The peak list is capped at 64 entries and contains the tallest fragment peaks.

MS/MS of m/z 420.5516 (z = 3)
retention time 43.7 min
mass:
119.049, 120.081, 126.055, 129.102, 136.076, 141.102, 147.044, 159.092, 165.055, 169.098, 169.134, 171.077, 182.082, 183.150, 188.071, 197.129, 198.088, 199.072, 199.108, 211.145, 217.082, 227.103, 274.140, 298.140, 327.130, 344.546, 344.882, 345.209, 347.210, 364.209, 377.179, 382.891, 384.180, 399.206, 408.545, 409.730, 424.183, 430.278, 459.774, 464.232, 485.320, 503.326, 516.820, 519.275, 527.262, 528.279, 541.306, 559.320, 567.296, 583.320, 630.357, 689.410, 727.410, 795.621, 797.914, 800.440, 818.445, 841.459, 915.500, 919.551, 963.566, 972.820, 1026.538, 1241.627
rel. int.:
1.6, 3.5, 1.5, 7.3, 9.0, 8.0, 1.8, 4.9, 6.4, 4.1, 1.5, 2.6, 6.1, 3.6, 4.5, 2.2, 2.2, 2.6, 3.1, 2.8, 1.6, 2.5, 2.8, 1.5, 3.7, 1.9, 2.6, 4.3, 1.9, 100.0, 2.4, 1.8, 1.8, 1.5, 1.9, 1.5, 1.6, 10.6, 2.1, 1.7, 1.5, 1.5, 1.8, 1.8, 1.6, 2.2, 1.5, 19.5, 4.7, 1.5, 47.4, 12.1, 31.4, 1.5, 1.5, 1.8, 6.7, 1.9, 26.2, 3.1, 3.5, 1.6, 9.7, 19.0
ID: QSEPESIRKW - 99%
Monoisotopic mass: 1258.6306 Da; Cleavages seen: 5 of 9; From protein: Clathrin light chain A (CLTA, P09496); Taxon: Homo sapiens; Stretches of unproven order: Q1-E3, S6-R8
What each peak is:
159.092 → Imm-W
198.088 → b2-18
199.072 → b2-17
327.130 → b3-18
345.209 → y5^2+
409.730 → y6^2+
424.183 → b4-18
464.232 → b8^2+
519.275 → b9-18^2+
528.279 → b9^2+
689.410 → y5
800.440 → y6-18
818.445 → y6
915.500 → y7
1026.538 → y8-18

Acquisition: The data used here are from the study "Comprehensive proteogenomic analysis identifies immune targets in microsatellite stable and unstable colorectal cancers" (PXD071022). Organism: Homo sapiens. Sample details: material: primary tumor tissue (colon); clinical group: colorectal adenocarcinoma; extract: HLA class I peptides (W6/32 immunoprecipitation). Protease: none. Acquired on Orbitrap Ascend.